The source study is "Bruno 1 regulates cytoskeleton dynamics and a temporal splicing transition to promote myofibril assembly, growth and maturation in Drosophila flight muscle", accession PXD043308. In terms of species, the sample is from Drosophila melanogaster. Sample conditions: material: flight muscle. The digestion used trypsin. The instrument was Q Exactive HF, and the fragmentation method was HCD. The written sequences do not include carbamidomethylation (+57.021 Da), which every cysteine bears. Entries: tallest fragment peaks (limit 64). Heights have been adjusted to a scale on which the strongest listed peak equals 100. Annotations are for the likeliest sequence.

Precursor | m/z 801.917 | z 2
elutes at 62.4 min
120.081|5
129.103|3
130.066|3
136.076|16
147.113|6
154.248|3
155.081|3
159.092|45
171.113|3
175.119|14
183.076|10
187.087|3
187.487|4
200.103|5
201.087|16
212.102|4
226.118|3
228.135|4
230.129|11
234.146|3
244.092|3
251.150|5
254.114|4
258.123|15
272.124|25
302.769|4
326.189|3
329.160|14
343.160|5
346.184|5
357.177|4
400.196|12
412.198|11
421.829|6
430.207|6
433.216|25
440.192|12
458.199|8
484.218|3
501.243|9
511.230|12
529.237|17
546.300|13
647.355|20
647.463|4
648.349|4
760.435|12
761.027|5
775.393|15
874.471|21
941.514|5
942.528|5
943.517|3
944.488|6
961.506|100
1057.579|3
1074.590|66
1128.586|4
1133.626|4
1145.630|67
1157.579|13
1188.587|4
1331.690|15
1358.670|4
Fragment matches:
  159.092 imm. W
  175.119 y1
  183.076 b2-H2O
  201.087 b2
  228.135 int. NL
  230.129 int. AW-CO
  254.114 b3-H2O
  258.123 int. AW
  272.124 b3
  329.160 y3-NH3
  346.184 y3
  400.196 int. AAWA
  430.207 a4
  433.216 y4
  440.192 b4-H2O
  458.199 b4
  501.243 a5
  511.230 b5-H2O
  529.237 b5
  546.300 y5
  760.435 y7
  874.471 y8
  944.488 y9-NH3
  961.506 y9
  1074.590 y10
  1145.630 y11
Candidates:
1. EAAWAISNLTISGNR, very high
Mods: none | Chemical formula: C69H111N21O23 | Explained intensity: 72% | Bonds covered: 11 of 14 | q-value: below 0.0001 | Source protein: Karyopherin alpha 3 (Kap-alpha3, O76522) | Position in protein: 382-396 | Protein's organism: Drosophila melanogaster | Measured neutral mass: 1601.819 Da | Residues the ladder does not order: E1-A2, L9-T10, G13-N14